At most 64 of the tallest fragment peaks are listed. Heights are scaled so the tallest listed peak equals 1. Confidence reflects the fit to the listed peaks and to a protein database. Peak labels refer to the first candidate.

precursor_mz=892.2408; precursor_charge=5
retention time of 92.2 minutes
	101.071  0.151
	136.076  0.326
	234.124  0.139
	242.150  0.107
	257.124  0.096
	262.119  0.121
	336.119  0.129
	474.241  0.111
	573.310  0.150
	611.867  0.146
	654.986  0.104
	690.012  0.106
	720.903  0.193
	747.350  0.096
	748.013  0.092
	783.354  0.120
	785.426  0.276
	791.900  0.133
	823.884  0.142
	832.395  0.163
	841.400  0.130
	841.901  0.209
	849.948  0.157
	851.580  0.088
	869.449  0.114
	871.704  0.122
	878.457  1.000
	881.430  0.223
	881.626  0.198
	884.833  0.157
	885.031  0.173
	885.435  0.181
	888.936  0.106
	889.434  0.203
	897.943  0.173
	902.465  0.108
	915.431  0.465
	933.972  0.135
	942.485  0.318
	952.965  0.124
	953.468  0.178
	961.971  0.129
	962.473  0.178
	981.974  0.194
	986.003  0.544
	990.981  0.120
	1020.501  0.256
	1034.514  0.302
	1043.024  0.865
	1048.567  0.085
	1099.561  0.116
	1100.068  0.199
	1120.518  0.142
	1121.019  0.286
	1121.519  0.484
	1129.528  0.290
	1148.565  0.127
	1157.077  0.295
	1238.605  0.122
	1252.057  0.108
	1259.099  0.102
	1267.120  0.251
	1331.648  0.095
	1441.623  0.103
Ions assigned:
- y7, 851.580
- y11++, 611.867
- y13++, 720.903
- y14++, 785.426
- y15++, 849.948
- y16++, 878.457
- y17++, 942.485
- y18++, 986.003
- y19++, 1043.024
- y20++, 1099.561
- y21++, 1157.077
- y22++, 1238.605
- y23++, 1267.120
- y24++, 1331.648
- y16-H2O++, 869.449
- y17-NH3++, 933.972
- y19-NH3++, 1034.514
- y21-NH3++, 1148.565
- internal-NF-CO, 234.124
- internal-NF, 262.119
- internal-GYD, 336.119
- imm(Q), 101.071
- imm(Y), 136.076
- y20++ isotope, 1100.068
Best match: GVSTKNFSFKREDSVLQ(+0.98)GYDINSQGEESMGNAEPLRKPIK (0.50); GVSTKNFSFKREDSVLQGYDINSQGEESMGNAEPLRKPIK via the M+1 peak (0.20); GVSTKN(+0.98)FSFKREDSVLQGYDINSQGEESMGNAEPLRKPIK (0.15)
Protein: Retinoic acid-induced protein 2 (RAI2, Q9Y5P3)
Measured neutral mass: 4456.168 Da

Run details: Biological source: Homo sapiens. Recorded for this sample: strain: U2OS; material: cells; method: Q Exactive HF. The technique used to fragment the peptides was HCD.